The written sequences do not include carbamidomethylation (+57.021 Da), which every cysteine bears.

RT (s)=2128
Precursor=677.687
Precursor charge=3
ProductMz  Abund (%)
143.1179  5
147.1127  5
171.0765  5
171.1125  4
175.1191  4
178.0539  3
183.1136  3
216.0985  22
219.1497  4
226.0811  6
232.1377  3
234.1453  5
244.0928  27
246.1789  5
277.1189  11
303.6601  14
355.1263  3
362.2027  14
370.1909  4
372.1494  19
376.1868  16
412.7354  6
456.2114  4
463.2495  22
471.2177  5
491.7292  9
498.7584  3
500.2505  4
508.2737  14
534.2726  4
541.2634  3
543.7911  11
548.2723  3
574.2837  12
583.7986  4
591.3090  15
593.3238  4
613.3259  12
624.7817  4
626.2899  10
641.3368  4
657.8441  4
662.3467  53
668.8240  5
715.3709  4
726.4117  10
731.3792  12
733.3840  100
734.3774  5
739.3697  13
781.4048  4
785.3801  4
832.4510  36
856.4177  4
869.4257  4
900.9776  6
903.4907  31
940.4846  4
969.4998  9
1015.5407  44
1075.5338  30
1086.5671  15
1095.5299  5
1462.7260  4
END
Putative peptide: NEQVVFEVAPDATKQEVK
Reliability: 99%
Modified residues: none
Backbone bonds with an ion: 10 of 17
Neutral mass: 2030.039 Da
Peaks accounted for: 147.1127 [y1]; 246.1789 [y2]; 1015.5407 [y9]; 508.2737 [y9^2+]; 1086.5671 [y10]; 543.7911 [y10^2+]; 593.3238 [y11^2+]; 657.8441 [y12^2+]; 731.3792 [y13^2+]; 244.0928 [b2]; 372.1494 [b3]; 471.2177 [b4]; 226.0811 [b2-H2O]; 355.1263 [b3-NH3]; 1095.5299 [b10-H2O]; 216.0985 [a2]; 376.1868 [int. VFE]

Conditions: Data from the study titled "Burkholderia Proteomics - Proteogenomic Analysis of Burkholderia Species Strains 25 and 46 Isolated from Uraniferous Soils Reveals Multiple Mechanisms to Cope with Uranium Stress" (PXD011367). The biological source of the sample is Burkholderia sp. H5.7(2011). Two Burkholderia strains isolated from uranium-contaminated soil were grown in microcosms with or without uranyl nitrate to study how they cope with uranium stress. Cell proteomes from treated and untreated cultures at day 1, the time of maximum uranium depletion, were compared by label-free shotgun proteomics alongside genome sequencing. Recorded for this sample: strain: SRS-46; genome: SAMN08567954; material: cells; treatment: uranyl nitrate; dose: 1000 µM uranium; time: 1 day; medium: 4 M medium with 0.04% yeast extract. Enzymatic digestion was performed using trypsin. Data were collected on Q Exactive.